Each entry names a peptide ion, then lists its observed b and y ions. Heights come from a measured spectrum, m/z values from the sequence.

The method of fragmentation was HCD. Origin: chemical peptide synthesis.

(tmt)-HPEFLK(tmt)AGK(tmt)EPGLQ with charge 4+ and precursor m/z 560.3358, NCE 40
147.076	38	y(1)+
184.118	3	b(1)++
232.645	2	b(2)++
260.160	7	y(2)+
297.166	20	b(3)++
367.229	100	b(1)+
370.700	9	b(4)++
404.250	7	b(6)+++
414.235	9	y(4)+
566.022	7	b(9)+++
593.324	10	b(3)+
605.871	5	b(6)++
609.036	26	b(10)+++
641.390	8	b(7)++
660.394	32	b(12)+++
669.900	1	b(8)++
693.429	5	y(9)++
698.089	3	b(13)+++
740.393	5	b(4)+
749.971	3	y(10)++
823.506	3	y(11)++
853.477	1	b(5)+
900.535	1	y(6)+
957.557	1	y(7)+
1028.594	1	y(8)+

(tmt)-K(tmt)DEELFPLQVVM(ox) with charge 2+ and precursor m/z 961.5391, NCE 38
166.053	52	y(1)+
265.122	43	y(2)+
364.190	3	y(3)+
492.249	2	y(4)+
587.428	7	b(1)+
610.850	100	b(6)++
659.376	27	b(7)++
702.455	15	b(2)+
715.918	24	b(8)++
779.948	16	b(9)++
829.482	2	b(10)++
831.498	4	b(3)+
960.540	21	b(4)+
1073.624	23	b(5)+
1220.693	26	b(6)+
1317.745	1	b(7)+
1430.830	3	b(8)+

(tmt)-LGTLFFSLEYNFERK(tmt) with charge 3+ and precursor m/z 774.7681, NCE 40
266.692	18	y(2)++
343.254	49	b(1)+
376.276	100	y(1)+
400.276	25	b(2)+
501.323	60	b(3)+
543.301	33	y(6)++
614.407	78	b(4)+
707.880	11	y(9)++
761.476	75	b(5)+
781.414	15	y(10)++
808.488	8	y(4)+
854.948	19	y(11)++
908.544	32	b(6)+
922.531	17	y(5)+
990.525	18	y(14)++
995.576	34	b(7)+
1085.594	28	y(6)+
1108.660	11	b(8)+
1214.637	22	y(7)+
1237.703	14	b(9)+
1327.721	25	y(8)+
1414.753	31	y(9)+
1561.821	16	y(10)+

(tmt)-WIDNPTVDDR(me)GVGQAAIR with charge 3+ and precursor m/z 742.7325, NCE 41
175.119	100	y(1)+
288.203	8	y(2)+
359.240	9	y(3)+
416.250	62	b(1)+
430.277	10	y(4)+
471.286	68	y(9)++
528.799	95	y(10)++
558.336	4	y(5)+
586.313	3	y(11)++
615.357	27	y(6)+
635.847	2	y(12)++
644.361	66	b(3)+
686.371	1	y(13)++
714.426	8	y(7)+
728.375	2	b(10)++
734.897	10	y(14)++
758.403	44	b(4)+
771.447	39	y(8)+
791.918	23	y(15)++
834.931	3	b(13)++
849.432	3	y(16)++
855.456	4	b(5)+
898.960	6	b(14)++
905.974	4	y(17)++
934.479	4	b(15)++
941.564	2	y(9)+
956.504	7	b(6)+
969.997	3	b(16)++
1026.539	5	b(17)++
1055.572	2	b(7)+
1056.591	2	y(10)+
1170.599	5	b(8)+
1171.618	3	y(11)+
1285.626	2	b(9)+

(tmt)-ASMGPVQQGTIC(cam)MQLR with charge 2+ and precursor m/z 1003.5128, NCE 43
175.119	64	y(1)+
288.203	9	y(2)+
301.207	77	b(1)+
388.239	100	b(2)+
416.262	8	y(3)+
519.280	37	b(3)+
547.302	15	y(4)+
576.301	72	b(4)+
707.333	12	y(5)+
772.422	31	b(6)+
820.417	8	y(6)+
900.481	21	b(7)+
921.464	5	y(7)+
978.486	14	y(8)+
1085.561	3	b(9)+
1106.545	6	y(9)+
1186.609	3	b(10)+
1234.603	5	y(10)+
1487.746	7	y(13)+

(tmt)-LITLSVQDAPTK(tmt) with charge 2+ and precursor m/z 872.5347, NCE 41
343.254	100	b(1)+
376.276	35	y(1)+
456.338	48	b(2)+
477.323	8	y(2)+
557.386	41	b(3)+
574.376	53	y(3)+
645.413	38	y(4)+
670.470	16	b(4)+
757.502	19	b(5)+
760.440	6	y(5)+
856.570	3	b(6)+
888.499	4	y(6)+
984.629	2	b(7)+
987.567	2	y(7)+
1074.599	3	y(8)+
1099.656	9	b(8)+
1170.693	2	b(9)+
1187.683	1	y(9)+
1288.731	1	y(10)+

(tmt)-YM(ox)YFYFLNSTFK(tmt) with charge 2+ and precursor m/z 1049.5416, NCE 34
376.276	100	y(1)+
393.234	70	b(1)+
523.344	53	y(2)+
540.269	31	b(2)+
624.392	37	y(3)+
703.332	21	b(3)+
711.424	54	y(4)+
825.467	65	y(5)+
850.401	29	b(4)+
938.551	45	y(6)+
1013.464	30	b(5)+
1085.619	42	y(7)+
1160.532	13	b(6)+
1248.683	36	y(8)+
1273.616	12	b(7)+
1395.751	19	y(9)+
1558.814	11	y(10)+

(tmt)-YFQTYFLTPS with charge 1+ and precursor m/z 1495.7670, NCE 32
203.103	2	y(2)+
304.150	1	y(3)+
393.234	20	b(1)+
540.302	19	b(2)+
668.361	38	b(3)+
769.408	51	b(4)+
932.472	72	b(5)+
1079.540	100	b(6)+
1192.624	62	b(7)+
1293.672	34	b(8)+

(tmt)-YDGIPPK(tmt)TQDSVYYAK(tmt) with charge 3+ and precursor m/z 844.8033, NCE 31
376.276	18	y(1)+
393.234	9	b(1)+
447.313	9	y(2)+
508.260	32	b(2)+
565.282	14	b(3)+
610.376	9	y(3)+
615.368	9	b(7)++
665.892	5	b(8)++
678.366	50	b(4)+
729.922	9	b(9)++
773.440	14	y(4)+
787.435	59	b(10)++
830.969	14	y(10)++
872.508	5	y(5)+
879.496	9	y(11)++
880.485	14	b(12)++
928.022	100	y(12)++
959.540	32	y(6)+
962.017	9	b(13)++
1013.075	27	y(14)++
1043.548	5	b(14)++
1070.588	9	y(15)++
1074.567	9	y(7)+
1079.067	5	b(15)++
1303.673	5	y(9)+

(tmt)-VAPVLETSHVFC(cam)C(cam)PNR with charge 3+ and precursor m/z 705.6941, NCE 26
545.240	3	y(8)++
582.335	7	b(9)++
588.755	1	y(9)++
596.397	2	b(4)+
631.869	9	b(10)++
639.279	2	y(10)++
705.403	100	b(11)++
709.481	1	b(5)+
838.524	2	b(6)+
853.344	7	y(6)+
865.434	1	b(13)++
952.413	4	y(7)+
1026.603	2	b(8)+
1089.472	1	y(8)+

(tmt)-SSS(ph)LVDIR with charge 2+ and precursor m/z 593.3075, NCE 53
175.119	96	y(1)+
288.203	100	y(2)+
317.202	17	b(1)+
403.230	2	y(3)+
404.234	8	b(2)+

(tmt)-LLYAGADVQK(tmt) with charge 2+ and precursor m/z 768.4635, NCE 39
343.254	100	b(1)+
376.276	42	y(1)+
456.338	77	b(2)+
504.334	32	y(2)+
603.403	49	y(3)+
619.402	43	b(3)+
690.439	22	b(4)+
718.430	13	y(4)+
747.460	13	b(5)+
789.467	8	y(5)+
818.497	7	b(6)+
846.488	28	y(6)+
917.525	26	y(7)+
933.524	36	b(7)+
1032.593	8	b(8)+
1080.589	23	y(8)+
1160.651	5	b(9)+
1193.673	16	y(9)+

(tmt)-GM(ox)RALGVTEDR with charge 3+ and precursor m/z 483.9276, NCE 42
175.119	100	y(1)+
260.622	1	y(4)++
287.192	6	b(1)+
290.146	54	y(2)+
295.668	2	b(3)++
416.239	2	b(6)++
419.188	6	y(3)+
508.778	9	y(9)++
520.236	17	y(4)+
619.305	5	y(5)+
676.326	19	y(6)+
789.410	5	y(7)+
860.447	5	y(8)+

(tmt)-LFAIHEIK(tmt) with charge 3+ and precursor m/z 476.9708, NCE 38
343.254	16	b(1)+
376.276	50	y(1)+
378.234	27	y(4)++
406.255	17	b(5)++
470.776	10	b(6)++
489.360	62	y(2)+
490.323	34	b(2)+
561.360	100	b(3)+
618.402	55	y(3)+
674.444	61	b(4)+
755.461	9	y(4)+
811.503	1	b(5)+